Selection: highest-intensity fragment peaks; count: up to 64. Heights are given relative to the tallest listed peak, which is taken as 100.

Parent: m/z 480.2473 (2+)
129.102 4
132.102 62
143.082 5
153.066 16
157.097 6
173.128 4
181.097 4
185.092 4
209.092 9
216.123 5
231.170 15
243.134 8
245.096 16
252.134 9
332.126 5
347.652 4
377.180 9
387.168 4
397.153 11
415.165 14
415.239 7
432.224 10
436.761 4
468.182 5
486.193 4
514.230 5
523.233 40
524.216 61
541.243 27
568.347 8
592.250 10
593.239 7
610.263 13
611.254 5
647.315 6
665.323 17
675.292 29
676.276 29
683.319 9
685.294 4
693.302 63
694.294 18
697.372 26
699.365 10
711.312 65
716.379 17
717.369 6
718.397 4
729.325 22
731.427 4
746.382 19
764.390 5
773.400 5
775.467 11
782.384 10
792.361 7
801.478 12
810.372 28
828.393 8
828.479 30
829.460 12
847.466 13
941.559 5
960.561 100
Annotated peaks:
- y1 +L, 132.102
- y2 +V, 231.170
- b5, 541.243
- b7 +ST, 729.325
- b8 +V, 828.393
- b2-NH3, 209.092
- b4-NH3, 377.180
- b5-H2O, 523.233
- b5-NH3, 524.216
- b6-H2O, 610.263
- b6-NH3, 611.254
- b7-CH4SO, 665.323
- b7-H2O, 711.312
- b8-CH4SO, 764.390
- internal PM(+15.99)S, 332.126
Top hit: QPAPM(+15.99)STVL
Est. probability: 90%
Mods: oxidation on M5
Error: +0.7 ppm
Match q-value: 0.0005
Source protein: NudC domain-containing protein 1 (NUDCD1, Q96RS6)
Order not fixed by the main ion series: Q1-M5, S6-T7

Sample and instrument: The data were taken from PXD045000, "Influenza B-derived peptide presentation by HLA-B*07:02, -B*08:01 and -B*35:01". Biological source: Homo sapiens. The sample: strain: C1R.B*07:02; material: B-lymphoblastoid cells; genotype: transfected with HLA-B*07:02; treatment: uninfected; extract: HLA class I peptides immunopurified with W6/32 antibody; fraction: pool 7. Proteolytic digestion was not part of the sample preparation. Instrument: Q Exactive.